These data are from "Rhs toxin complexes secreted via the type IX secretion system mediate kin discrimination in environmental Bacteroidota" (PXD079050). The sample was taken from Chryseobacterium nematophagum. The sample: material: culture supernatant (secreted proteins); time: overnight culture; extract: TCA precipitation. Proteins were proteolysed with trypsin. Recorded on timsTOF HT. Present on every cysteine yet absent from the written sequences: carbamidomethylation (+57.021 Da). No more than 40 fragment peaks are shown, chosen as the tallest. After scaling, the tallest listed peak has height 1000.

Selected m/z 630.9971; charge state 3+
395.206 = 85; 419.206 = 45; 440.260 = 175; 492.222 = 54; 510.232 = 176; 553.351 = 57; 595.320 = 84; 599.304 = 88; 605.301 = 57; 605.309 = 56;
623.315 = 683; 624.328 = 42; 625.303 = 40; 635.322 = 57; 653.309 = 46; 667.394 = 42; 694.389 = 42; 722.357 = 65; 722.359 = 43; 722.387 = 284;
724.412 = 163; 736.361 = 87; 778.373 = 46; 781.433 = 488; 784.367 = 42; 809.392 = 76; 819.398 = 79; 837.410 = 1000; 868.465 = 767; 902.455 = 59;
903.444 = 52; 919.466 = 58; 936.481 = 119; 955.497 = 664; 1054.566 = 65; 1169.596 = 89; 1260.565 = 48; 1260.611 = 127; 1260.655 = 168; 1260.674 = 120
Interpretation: THGVDLVDVSSGGNIHGVK
Match confidence: 98%
PTMs: none | Calculated mass: 1889.9595 Da | Precursor mass error: +5.2 ppm | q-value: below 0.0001 | Species: Chryseobacterium nematophagum | Neutral mass: 1889.969 Da | Order not shown by the fragments: T1-V4, H16-K19
Explained peaks: 440.260 -> y4; 553.351 -> y5; 667.394 -> y6; 724.412 -> y7; 781.433 -> y8; 868.465 -> y9; 955.497 -> y10; 1054.566 -> y11; 1169.596 -> y12; 395.206 -> b4; 510.232 -> b5; 623.315 -> b6; 722.387 -> b7; 837.410 -> b8; 419.206 -> b8(2+); 936.481 -> b9; 492.222 -> b5-H2O; 605.301 -> b6-H2O; 819.398 -> b8-H2O; 595.320 -> a6; 694.389 -> a7